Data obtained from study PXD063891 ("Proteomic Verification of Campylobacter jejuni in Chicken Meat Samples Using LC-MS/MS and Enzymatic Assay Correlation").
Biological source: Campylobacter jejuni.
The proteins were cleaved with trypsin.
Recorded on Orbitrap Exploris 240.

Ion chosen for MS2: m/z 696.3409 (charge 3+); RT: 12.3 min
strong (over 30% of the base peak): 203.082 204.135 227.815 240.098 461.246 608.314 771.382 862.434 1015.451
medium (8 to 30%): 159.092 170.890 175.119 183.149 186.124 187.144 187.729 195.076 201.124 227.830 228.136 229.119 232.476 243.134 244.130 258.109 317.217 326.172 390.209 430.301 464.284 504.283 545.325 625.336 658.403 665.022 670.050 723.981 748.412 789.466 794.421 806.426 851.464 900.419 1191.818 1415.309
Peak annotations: 175.119 [y1], 390.209 [y3], 461.246 [y4], 608.314 [y5], 771.382 [y6], 900.419 [y7], 1015.451 [y8], 862.434 [b7], 326.172 [int(LDP)]
Sequence: YKDLNLDPLDEYFAQSR
Confidence in the match: almost certain, 99%
Mods: none
Molecular formula: C94H139N23O31
Theoretical neutral mass: 2086.0007 Da
Precursor mass error: +0.1 ppm
Matched intensity: 31%
Bond coverage: 8 of 16
Order not shown by the fragments: Y1-D7, P8-L9, Q15-S16